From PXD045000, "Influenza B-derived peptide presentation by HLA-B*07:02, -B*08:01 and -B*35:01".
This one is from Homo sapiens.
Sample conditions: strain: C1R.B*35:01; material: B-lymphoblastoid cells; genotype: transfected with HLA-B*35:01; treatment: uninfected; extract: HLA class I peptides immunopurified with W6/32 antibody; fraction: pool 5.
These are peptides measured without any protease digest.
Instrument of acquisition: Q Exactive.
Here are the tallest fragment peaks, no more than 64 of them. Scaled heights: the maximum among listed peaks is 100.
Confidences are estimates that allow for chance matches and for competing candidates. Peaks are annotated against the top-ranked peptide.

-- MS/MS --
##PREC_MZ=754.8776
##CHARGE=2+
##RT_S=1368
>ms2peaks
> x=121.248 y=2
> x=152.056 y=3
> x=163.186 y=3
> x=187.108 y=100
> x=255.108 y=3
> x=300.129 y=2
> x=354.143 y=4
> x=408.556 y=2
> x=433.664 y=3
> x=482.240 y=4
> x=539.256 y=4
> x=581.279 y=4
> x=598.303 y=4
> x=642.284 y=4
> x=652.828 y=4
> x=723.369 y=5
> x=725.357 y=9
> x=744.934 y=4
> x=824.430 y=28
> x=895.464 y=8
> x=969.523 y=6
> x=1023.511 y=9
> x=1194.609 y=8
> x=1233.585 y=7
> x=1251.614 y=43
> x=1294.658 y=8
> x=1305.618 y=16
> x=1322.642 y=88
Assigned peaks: 187.108: y2; 354.143: b3; 482.240: b4; 539.256: b5; 725.357: b7; 824.430: b8; 895.464: b9; 1023.511: b10; 1194.609: b12; 1251.614: b13; 1322.642: b14; 1233.585: b13-H2O; 1305.618: b14-NH3; 652.828: b14-H2O(2+); 1294.658: a14; 300.129: internal-QGN
Peptide: (ac)-SSHKGSVVAQGNGAPA
Confidence: 0.99
Modifications: acetylation on the N-terminus
Formula: C62H101N21O23
Explained intensity: 89%
Bonds covered: 10 of 15
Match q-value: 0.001
Protein match: Adiponectin receptor protein 1 (ADIPOR1, Q96A54)
Location: 2-17
Precursor neutral mass: 1507.741 Da
Residues the ladder does not order: S1-H3, S6-V7, G11-N12, P15-A16